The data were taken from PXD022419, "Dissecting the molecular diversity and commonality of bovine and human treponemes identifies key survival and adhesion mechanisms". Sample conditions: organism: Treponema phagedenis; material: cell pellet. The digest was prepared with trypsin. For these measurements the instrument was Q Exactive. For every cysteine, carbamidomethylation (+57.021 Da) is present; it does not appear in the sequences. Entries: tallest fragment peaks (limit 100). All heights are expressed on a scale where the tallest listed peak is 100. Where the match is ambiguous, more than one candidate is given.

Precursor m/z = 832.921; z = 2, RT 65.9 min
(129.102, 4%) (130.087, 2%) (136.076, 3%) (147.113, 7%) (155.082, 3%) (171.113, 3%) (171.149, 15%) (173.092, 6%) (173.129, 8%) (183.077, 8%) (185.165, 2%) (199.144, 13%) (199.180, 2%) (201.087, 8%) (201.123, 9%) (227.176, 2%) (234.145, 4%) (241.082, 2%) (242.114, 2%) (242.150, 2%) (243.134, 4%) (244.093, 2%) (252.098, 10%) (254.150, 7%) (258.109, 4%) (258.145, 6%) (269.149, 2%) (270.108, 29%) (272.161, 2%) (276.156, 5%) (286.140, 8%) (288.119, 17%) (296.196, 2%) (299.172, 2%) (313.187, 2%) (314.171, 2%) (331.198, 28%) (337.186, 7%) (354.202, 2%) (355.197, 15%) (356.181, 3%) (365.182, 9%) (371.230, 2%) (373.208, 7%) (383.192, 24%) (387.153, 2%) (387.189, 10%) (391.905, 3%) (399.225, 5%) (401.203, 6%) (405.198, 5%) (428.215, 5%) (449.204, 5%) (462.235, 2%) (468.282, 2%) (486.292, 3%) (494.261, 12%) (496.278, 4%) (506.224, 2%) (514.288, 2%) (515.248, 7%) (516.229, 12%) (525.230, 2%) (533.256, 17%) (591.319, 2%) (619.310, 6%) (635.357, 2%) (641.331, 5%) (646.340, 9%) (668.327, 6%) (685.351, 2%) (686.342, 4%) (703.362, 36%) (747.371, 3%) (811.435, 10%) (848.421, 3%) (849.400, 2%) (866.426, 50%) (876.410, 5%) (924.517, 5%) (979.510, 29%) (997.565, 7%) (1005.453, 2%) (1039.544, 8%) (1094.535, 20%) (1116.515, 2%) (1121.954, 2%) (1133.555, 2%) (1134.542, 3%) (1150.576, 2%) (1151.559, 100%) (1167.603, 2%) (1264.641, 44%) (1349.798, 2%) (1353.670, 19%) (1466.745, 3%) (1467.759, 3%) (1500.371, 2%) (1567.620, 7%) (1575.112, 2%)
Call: EASLLGDIYGLQEEK [0.99]
Modified residues: none
Explained intensity: 70%
Cleavages seen: 13 of 14
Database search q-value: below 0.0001
Residues whose order the peaks leave open: E1-A2
Peak identities: y(1) (147.113), y(2) (276.156), y(3) (405.198), y(4) (533.256), y(5) (646.340), y(6) (703.362), y(7) (866.426), y(8) (979.510), y(9) (1094.535), y(10) (1151.559), y(11) (1264.641), b(2) (201.087), b(3) (288.119), b(4) (401.203), b(5) (514.288), b(7) (686.342), y(1)-H2O (129.102), y(1)-NH3 (130.087), y(2)-H2O (258.145), y(3)-H2O (387.189), y(4)-H2O (515.248), y(4)-NH3 (516.229), y(6)-H2O (685.351), y(7)-H2O (848.421), y(7)-NH3 (849.400), y(10)-H2O (1133.555), y(10)-NH3 (1134.542), b(2)-H2O (183.077), b(3)-H2O (270.108), b(4)-H2O (383.192), b(5)-H2O (496.278), b(7)-H2O (668.327), a(2) (173.092), a(4) (373.208), a(5) (486.292), int LG (171.113), int SL-CO (173.129), int LL-CO (199.180), int SL (201.123), int LL (227.176), int LQ (242.150), int ASL-H2O (254.150), int QE (258.109), int ASL (272.161), int LGD (286.140), int GLQ (299.172), int SLLG (371.230), int QEE (387.153), int LLGD (399.225), int GLQE (428.215), int GDIY (449.204), int YGLQ (462.235), imm. Y (136.076)
Probably co-isolated: VVIGEQDLGLFYPSK (2+), giving b(2) (199.144), y(2) (234.145), y(3) (331.198), y(4) (494.261), y(5) (641.331), y(7) (811.435), y(8) (924.517), y(9) (1039.544), y(10) (1167.603), y(12) (1353.670), y(13) (1466.745)